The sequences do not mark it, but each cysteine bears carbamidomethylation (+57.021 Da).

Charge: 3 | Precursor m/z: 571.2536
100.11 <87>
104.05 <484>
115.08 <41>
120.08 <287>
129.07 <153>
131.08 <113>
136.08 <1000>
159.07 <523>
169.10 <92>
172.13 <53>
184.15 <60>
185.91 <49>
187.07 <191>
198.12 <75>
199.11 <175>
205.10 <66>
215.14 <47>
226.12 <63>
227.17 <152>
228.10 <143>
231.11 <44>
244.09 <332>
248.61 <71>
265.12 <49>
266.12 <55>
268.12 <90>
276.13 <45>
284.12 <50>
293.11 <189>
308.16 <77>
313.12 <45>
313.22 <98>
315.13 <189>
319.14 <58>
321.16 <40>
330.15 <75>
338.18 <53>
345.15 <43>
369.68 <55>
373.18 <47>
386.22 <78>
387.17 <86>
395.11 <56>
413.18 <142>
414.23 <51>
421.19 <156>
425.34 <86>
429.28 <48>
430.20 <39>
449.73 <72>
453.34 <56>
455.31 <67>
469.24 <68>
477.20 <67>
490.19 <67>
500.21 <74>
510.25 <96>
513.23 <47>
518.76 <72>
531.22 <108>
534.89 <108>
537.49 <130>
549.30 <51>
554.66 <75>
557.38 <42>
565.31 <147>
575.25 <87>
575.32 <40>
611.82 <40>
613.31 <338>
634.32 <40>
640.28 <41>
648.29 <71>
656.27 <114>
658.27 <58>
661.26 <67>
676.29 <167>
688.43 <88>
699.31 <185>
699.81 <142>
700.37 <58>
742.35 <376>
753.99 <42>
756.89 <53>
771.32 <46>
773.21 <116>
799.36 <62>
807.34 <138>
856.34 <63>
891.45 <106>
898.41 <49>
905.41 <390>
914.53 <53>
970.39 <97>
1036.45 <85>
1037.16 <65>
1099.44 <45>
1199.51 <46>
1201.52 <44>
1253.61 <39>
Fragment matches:
y2 +YR	338.18
y4 +FQ	613.31
y5 +E	742.35
y6 +Y	905.41
y7 +M	1036.45
y8 +Y	1199.51
y10^2+ +PT	699.31
b2 +DA	187.07
b3 +G	244.09
b4 +A	315.13
b6 +PT	513.23
b7 +Y	676.29
b8 +M	807.34
b9 +Y	970.39
b10 +E	1099.44
y2-NH3	321.16
b7-H2O	658.27
a2	159.07
int AG	129.07
int AP	169.10
int PT	199.11
int TY	265.12
int YE	293.11
int PTYMY	656.27
Imm-M	104.05
Imm-F	120.08
Imm-Y	136.08
Candidates, best first:
- DAGAPTYMYEFQYR	0.99
Calculated monoisotopic mass: 1710.7348 Da
Precursor error: +2.4 ppm
Intensity explained: 53%
Bond coverage: 9 of 13
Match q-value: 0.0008
Protein: Liver carboxylesterase 1 (CES1, P23141)
Location: 439-452
Order not shown by the fragments: D1-A2, P5-T6, F11-Q12, Y13-R14

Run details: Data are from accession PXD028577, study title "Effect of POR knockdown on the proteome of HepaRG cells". Source species: Homo sapiens. Conditions of this sample: strain: HepaRG; material: differentiated HepaRG cells; genotype: vector control. The protease used was trypsin. The spectra were recorded on 6550 iFunnel Q-TOF LC/MS.